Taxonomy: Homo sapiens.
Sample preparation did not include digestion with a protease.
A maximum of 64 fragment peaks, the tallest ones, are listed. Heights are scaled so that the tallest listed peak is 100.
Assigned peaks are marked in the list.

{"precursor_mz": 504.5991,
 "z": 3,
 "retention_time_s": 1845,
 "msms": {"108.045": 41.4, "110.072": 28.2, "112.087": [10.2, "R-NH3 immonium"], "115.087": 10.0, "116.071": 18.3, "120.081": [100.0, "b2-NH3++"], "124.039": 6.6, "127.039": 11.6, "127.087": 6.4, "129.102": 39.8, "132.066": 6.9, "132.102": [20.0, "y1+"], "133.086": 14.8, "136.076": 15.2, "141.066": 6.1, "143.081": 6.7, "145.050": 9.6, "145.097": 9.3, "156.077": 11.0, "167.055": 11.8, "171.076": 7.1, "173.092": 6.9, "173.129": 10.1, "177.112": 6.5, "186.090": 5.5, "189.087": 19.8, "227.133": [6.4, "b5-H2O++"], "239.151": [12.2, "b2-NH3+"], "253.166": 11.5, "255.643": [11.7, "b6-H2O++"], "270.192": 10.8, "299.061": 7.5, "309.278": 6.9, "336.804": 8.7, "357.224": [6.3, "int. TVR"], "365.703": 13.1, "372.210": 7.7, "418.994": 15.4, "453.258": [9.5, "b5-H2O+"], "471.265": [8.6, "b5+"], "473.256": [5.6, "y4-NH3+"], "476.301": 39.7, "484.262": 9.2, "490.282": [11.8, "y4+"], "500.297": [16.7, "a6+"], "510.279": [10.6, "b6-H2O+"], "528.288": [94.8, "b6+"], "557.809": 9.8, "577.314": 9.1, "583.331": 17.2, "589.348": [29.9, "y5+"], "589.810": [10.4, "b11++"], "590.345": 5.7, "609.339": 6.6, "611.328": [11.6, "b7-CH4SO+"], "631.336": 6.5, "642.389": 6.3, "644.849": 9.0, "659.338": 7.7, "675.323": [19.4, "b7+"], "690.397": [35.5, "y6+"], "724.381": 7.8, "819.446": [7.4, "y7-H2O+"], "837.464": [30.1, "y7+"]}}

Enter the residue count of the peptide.
14 residues.

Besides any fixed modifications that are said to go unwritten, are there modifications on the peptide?
Yes, the peptide has oxidation on M7.

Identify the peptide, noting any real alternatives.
{"RVGGTGM(ox)FTVRMAL": "99%"}

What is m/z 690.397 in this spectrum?
m/z 690.397 corresponds to y6+, i.e. the last 6 residues (TVRMAL), charge 1+.